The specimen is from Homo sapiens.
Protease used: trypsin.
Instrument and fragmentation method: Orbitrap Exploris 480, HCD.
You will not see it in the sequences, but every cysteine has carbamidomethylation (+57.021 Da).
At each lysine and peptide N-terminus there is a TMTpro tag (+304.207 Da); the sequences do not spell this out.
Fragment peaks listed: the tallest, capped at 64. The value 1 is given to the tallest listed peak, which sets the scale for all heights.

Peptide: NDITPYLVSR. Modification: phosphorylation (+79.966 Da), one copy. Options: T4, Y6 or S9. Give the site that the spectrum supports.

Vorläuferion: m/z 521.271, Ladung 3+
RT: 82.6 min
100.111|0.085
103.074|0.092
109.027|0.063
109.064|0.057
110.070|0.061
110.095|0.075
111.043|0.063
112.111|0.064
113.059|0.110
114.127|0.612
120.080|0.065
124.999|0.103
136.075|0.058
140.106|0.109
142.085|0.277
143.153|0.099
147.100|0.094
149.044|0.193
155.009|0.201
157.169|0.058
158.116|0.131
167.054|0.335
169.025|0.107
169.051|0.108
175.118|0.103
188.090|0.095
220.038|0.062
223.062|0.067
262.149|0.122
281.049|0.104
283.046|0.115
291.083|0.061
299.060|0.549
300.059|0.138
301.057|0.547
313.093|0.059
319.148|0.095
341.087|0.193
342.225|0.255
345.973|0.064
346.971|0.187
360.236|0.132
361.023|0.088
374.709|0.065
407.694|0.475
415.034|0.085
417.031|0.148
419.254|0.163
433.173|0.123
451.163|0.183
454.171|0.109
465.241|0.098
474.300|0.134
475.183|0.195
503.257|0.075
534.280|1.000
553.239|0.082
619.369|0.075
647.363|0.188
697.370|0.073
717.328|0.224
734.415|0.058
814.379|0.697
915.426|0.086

Putting the modification on Y6 matches y6++ at 407.694, y5+ at 717.328 and y6+ at 814.379; putting it on T4 does not. Ion evidence (y2+ at 262.149 and y4+ at 474.300) fits Y6, not S9. The site of modification is Y6; the peptide is NDITPY(ph)LVSR.

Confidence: 0.99
Labelled peaks: 175.12 = y1+ +R, 262.15 = y2+ +S, 474.30 = y4+ +LV, 717.33 = y5+ +Y(ph), 814.38 = y6+ +P, 407.69 = y6++, 915.43 = y7+ +T, 419.25 = b1+ +N, 534.28 = b2+ +D, 647.36 = b3+ +I, 619.37 = a3+, 454.17 = PY(ph)L internal, 553.24 = PY(ph)LV internal, 136.08 = imm Y